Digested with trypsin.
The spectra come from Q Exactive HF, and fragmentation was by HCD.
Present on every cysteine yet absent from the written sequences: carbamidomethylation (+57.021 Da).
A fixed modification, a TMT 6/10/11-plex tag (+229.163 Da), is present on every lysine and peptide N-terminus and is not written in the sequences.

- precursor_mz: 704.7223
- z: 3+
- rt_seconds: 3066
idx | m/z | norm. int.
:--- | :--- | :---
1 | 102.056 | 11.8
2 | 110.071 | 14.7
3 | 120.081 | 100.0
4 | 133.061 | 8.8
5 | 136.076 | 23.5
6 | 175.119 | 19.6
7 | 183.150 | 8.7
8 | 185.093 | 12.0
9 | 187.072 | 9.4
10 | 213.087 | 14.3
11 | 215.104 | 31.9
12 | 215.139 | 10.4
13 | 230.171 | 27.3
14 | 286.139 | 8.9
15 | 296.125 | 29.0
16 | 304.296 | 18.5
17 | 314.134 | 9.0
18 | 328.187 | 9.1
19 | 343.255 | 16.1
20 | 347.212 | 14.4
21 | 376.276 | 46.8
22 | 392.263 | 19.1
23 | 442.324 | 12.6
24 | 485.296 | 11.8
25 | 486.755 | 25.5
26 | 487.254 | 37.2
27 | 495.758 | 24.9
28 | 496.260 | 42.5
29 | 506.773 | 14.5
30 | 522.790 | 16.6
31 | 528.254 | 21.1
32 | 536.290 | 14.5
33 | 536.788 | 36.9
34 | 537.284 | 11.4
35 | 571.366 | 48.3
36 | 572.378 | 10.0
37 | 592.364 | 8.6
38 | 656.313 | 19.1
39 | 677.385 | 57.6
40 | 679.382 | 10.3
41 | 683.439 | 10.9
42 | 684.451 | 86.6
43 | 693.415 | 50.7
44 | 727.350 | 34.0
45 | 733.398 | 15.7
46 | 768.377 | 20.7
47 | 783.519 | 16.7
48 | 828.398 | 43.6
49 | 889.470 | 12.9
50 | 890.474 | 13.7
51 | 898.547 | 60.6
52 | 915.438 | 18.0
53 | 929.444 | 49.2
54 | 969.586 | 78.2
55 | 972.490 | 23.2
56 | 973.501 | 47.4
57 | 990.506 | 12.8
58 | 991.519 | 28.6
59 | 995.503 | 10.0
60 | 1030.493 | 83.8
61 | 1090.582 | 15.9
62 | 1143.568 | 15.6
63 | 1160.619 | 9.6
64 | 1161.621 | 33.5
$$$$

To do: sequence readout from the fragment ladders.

Precursor record: m/z 704.7223 | charge 3+ | neutral mass 2111.145 Da.

Stepping through the y ions from the C-terminus, beginning from water plus a proton (19.018):
y1 175.119: +156.101 = R
y? 528.254: +353.135 = a stretch of undetermined residues
y? 656.313: +128.059 = Q
y? 727.350: +71.037 = A
y? 828.398: +101.048 = T
y? 929.444: +101.046 = T
y? 1030.493: +101.049 = T
Delta mass, final y ion to intact peptide (MH+): 1081.66 = a stretch of undetermined residues

b-ion ladder, read starting at the N-terminus, from a single proton (1.007):
b1 343.255: +342.248 = L/I with the terminal +229.16
b2 442.324: +99.069 = V
b3 571.366: +129.042 = E
b4 684.451: +113.085 = L/I
b5 783.519: +99.068 = V
b6 898.547: +115.028 = D
b7 969.586: +71.039 = A

The complement of y 1030.493 lies 113.08 from b 969.586: L/I

Together the steps give LVELVDALTTTAQ(353.135 Da)R, with each open stretch written as its mass. Read L as L or I.

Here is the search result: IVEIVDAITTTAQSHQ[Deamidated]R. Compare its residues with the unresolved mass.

Gap 353.135 -> SHQ[Deamidated] (353.134)
Its calculated mass is 2111.143 Da, and the precursor gives 2111.145.

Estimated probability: 95%
Peak identities: 102.056 [imm. E], 110.071 [imm. H], 175.119 [y1], 230.171 [intact tag], 286.139 [int(VDA)], 328.187 [int(IVD)], 343.255 [b1], 442.324 [b2], 528.254 [y4], 571.366 [b3], 656.313 [y5], 684.451 [b4], 727.350 [y6], 783.519 [b5], 828.398 [y7], 898.547 [b6], 929.444 [y8], 969.586 [b7], 1030.493 [y9]